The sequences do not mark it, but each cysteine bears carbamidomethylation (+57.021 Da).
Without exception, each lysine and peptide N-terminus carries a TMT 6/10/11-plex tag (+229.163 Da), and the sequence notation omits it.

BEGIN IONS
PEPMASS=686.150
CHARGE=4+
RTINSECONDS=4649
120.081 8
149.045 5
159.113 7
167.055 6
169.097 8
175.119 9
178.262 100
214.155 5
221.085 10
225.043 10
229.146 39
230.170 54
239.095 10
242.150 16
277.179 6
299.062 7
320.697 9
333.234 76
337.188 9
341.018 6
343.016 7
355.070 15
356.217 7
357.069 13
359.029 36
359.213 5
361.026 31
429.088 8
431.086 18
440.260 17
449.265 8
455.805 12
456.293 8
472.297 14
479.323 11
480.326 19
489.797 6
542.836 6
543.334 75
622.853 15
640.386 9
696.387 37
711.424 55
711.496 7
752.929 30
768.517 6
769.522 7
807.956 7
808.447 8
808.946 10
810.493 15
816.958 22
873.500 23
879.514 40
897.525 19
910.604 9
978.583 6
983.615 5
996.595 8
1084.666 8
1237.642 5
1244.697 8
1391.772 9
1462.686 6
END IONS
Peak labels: 543.334 is b3, 711.424 is b5, 230.170 is intact tag, 879.514 is b7-H2O, 696.387 is y10^2, 752.929 is y11^2, 873.500 is y13^2, 816.958 is y12^2, 897.525 is b7, 242.150 is int LQ, 622.853 is y9^2, 810.493 is b6, 472.297 is b2, 455.805 is y6^2, 808.946 is y12-NH3^2 13C, 175.119 is y1, 640.386 is b4, 910.604 is y6, 1391.772 is y10, 456.293 is y4, 808.447 is y12-NH3^2, 1244.697 is y9, 996.595 is b8, 169.097 is int AP, 120.081 is immonium F, 1084.666 is y8, 807.956 is y12-H2O^2, 542.836 is y8^2, 978.583 is b8-H2O, 359.213 is b1, 214.155 is int LQ-CO
Best candidate: ELAPAVSVLQLFCSSPKPALR (0.99)
Modified residues: only the fixed ones; Formula: C119[13C]8H211N29[15N]2O33S; Calculated monoisotopic mass: 2740.5715 Da; Matched intensity: 51%; Backbone bonds with an ion: 16 of 20; Observed mass: 2740.571 Da

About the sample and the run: The sample derives from Cricetulus griseus. Sample conditions: tmt channels: CHO-K1-IgG cells, CHL-YN-IgG cells, lung tissue (triplicates); fraction: 23. Protease for the digest: trypsin. Instrument used: Orbitrap Fusion Lumos. Fragmentation used: HCD.